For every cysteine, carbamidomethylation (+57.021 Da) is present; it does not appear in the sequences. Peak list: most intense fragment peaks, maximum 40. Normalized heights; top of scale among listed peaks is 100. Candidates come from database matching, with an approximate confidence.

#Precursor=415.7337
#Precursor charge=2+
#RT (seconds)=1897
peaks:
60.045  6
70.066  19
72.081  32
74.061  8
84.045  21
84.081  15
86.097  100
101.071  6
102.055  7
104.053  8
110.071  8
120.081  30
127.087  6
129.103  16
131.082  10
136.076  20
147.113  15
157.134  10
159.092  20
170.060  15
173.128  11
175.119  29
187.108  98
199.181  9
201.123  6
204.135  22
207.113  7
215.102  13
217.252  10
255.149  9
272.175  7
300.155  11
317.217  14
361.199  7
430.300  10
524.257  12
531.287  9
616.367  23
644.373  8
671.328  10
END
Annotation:
m/z 147.113: y1
m/z 204.135: y2
m/z 317.217: y3
m/z 430.300: y4
m/z 616.367: y6
m/z 215.102: b2
m/z 129.103: y1-H2O
m/z 187.108: a2
m/z 300.155: internal-ADI
m/z 72.081: V immonium
m/z 84.081: K-NH3 immonium
m/z 86.097: L/I immonium
Suggested sequence: DVADILGK (confidence 0.99)
Modified residues: none
Formula: C36H63N9O13
Calculated mass: 829.4545 Da
Matched intensity: 53%
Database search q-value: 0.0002
Stretches of unproven order: D1-V2, A3-D4

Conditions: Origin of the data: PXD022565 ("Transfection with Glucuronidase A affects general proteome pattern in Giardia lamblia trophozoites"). The analysed material came from Giardia duodenalis assemblage B. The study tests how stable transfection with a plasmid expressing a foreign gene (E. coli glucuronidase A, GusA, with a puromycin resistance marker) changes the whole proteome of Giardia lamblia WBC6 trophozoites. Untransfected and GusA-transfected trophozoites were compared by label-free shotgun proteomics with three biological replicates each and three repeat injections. Proteins were digested with trypsin. Setup: Q Exactive HF, HCD.